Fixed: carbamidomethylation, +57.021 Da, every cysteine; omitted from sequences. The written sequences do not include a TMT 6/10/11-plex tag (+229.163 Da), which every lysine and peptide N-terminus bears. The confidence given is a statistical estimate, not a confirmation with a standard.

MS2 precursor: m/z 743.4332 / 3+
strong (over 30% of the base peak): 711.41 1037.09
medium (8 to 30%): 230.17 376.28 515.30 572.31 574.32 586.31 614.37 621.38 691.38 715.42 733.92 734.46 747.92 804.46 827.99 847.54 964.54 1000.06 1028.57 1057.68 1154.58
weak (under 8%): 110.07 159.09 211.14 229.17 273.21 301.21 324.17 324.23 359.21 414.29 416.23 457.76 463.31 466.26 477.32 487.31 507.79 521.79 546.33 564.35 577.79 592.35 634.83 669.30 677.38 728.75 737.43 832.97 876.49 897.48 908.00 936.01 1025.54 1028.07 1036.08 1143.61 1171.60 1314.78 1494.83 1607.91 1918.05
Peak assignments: y1 +K at 376.28, y2 +T at 477.32, y3 +S at 564.35, y4 +G at 621.38, y5 +I at 734.46, y6 +L at 847.54, y8 +PL at 1057.68, y10 +QE at 1314.78, y13++ +PSR at 827.99, y14++ +C at 908.00, y15++ +L at 964.54, b1 +A at 301.21, b2 +L at 414.29, b3 +C at 574.32, b6++ +PSR at 457.76, b7++ +Q at 521.79, b8 +E at 1171.60, b8++ at 586.31, b9++ +P at 634.83, b10++ +L at 691.38, b11 +L at 1494.83, b11++ at 747.92, b12 +I at 1607.91, b12++ at 804.46, b13++ +G at 832.97, b14++ +S at 876.49, b6-NH3 at 897.48, b7-NH3 at 1025.54, b8-NH3 at 1154.58, b8-NH3++ at 577.79, a1 at 273.21, a3 at 546.33, a8 at 1143.61, p-H2O+++ at 737.43, PL internal at 211.14, PLL internal at 324.23, whole tag at 230.17
Peptide call: ALCPSRQEPLLIGSTK, very strong
Elemental formula: C92[13C]8H172N24[15N]2O28S
Calculated mass: 2227.2764 Da
Intensity explained: 49%
Backbone bonds with an ion: 13 of 15
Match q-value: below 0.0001
Protein's organism: Felis catus
Observed mass: 2227.278 Da
Residues whose order the peaks leave open: P4-R6

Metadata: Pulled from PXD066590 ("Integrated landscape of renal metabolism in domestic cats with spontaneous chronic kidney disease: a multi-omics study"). Sample origin: Felis catus. Experimental condition: material: kidney cortex. Digested with trypsin. The peptides were measured on Orbitrap Fusion Lumos.